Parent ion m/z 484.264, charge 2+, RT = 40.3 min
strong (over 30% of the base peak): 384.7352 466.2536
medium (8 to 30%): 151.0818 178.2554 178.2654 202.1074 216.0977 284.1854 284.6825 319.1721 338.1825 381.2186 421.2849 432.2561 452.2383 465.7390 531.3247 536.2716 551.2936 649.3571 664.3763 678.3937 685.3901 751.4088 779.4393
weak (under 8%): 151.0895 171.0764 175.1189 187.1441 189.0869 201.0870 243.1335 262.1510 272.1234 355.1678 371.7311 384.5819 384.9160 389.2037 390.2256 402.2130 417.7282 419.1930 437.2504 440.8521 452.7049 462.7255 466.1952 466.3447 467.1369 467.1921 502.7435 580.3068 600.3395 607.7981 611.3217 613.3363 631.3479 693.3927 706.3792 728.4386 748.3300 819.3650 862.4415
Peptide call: STTFVLGSR
Probability: 99%
PTMs: none
Elemental formula: C42H70N12O14
Explained intensity: 29%
Bonds covered: 7 of 8
From protein: Deoxynucleotidyltransferase terminal-interacting protein 1 (DNTTIP1, Q9H147)
Protein positions: 210-218
Precursor neutral mass: 966.513 Da
Order not fixed by the main ion series: S1-T2
Annotated peaks:
mz,ion
171.08,b2-H2O+
175.12,y1+
189.09,b2+
262.15,y2+
272.12,b3-H2O+
319.17,y3+
381.22,y7-H2O++
390.23,y7++
419.19,b4-H2O+
432.26,y4+
531.32,y5+
536.27,b5+
631.35,b6-H2O+
649.36,b6+
678.39,y6+
706.38,b7+
779.44,y7+

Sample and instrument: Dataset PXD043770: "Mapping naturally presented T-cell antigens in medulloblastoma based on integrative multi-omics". The specimen is from Homo sapiens. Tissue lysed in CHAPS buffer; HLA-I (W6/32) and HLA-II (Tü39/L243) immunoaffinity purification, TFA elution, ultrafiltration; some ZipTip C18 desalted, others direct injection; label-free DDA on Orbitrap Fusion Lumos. Conditions of this sample: material: brain tumor tissue; clinical group: medulloblastoma; extract: HLA class I immunoprecipitation (W6/32). The samples were not digested with a protease. The peptide ions were fragmented by CID; the mass spectrometer was Orbitrap Fusion Lumos.